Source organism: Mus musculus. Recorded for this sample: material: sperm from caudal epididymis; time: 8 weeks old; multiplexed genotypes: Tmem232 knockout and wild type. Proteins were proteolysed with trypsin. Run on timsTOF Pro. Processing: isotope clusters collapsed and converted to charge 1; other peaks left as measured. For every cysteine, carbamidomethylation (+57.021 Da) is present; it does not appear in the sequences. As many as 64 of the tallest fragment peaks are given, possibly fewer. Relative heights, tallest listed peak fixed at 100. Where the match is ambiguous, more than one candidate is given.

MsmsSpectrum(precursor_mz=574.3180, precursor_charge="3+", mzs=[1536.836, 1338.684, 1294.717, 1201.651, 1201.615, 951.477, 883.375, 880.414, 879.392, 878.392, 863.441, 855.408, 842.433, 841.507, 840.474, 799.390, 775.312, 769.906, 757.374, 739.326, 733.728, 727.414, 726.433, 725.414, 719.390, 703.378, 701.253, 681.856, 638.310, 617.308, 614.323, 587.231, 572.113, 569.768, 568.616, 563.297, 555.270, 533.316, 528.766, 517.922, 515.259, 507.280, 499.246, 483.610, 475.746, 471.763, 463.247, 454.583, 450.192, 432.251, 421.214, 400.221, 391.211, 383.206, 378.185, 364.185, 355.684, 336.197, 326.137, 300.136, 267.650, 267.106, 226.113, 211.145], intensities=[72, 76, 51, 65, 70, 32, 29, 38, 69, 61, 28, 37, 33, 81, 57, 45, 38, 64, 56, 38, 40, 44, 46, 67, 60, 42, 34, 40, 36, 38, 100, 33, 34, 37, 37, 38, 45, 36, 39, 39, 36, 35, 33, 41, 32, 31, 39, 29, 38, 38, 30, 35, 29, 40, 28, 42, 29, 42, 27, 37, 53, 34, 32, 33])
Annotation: 463.247 y4; 267.650 y5++ +A; 951.477 y10; 1201.615 y12 +IH; 1338.684 y13 +H; 719.390 y14++ +V; 1536.836 y15 +V
Best candidate: ALVVHIHGGGFVAQTSK
Est. probability: 90%
Precursor error: -5.7 ppm
Intensity explained: 15%
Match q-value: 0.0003
From protein: Hormone-sensitive lipase (Lipe, P54310)
Residues: 343-359
Species: Mus musculus
Measured neutral mass: 1719.932 Da